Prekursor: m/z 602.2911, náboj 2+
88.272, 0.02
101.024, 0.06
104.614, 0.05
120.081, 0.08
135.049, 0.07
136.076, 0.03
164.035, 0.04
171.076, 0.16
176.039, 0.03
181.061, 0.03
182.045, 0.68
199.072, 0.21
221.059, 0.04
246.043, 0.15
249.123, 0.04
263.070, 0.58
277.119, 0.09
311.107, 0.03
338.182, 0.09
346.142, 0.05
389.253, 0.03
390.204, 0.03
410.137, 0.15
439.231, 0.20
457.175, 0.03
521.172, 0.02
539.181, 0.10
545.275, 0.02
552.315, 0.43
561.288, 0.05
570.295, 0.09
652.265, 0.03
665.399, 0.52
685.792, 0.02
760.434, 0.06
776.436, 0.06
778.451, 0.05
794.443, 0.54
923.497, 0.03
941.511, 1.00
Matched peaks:
120.081	Imm-F
136.076	Imm-Y
199.072	b2-CH4SO+
249.123	int FE-CO
263.070	b2+
277.119	int FE
338.182	y2+
346.142	b3-CH4SO+
390.204	int FEI
410.137	b3+
439.231	y3+
521.172	b4-H2O+
539.181	b4+
552.315	y4+
570.295	precursor-CH4SO++
652.265	b5+
665.399	y5+
776.436	y6-H2O+
794.443	y6+
923.497	y7-H2O+
941.511	y7+
Plausible peptides:
1) DM[+15.9949]FEILTRY, confident, 99%
Elemental formula: C54H82N12O17S
Precursor mass error: +2.9 ppm
Share of listed intensity explained: 73%
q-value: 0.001
Protein's organism: Homo sapiens
Order not fixed by the main ion series: D1-M2, R8-Y9

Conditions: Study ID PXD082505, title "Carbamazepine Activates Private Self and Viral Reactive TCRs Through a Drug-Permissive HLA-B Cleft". The origin of the sample is Homo sapiens. Conditions of this sample: strain: 721.221 B-lymphoblastoid cell line (monoallelic HLA); material: cells; genotype: HLA-B*15:02; treatment: no drug; extract: HLA class I-bound peptides (W6/32 immunoprecipitation, acid elution). Was there a digestion step? No, the peptides were measured without protease treatment. Mass spectrometer Orbitrap Fusion, fragmentation HCD.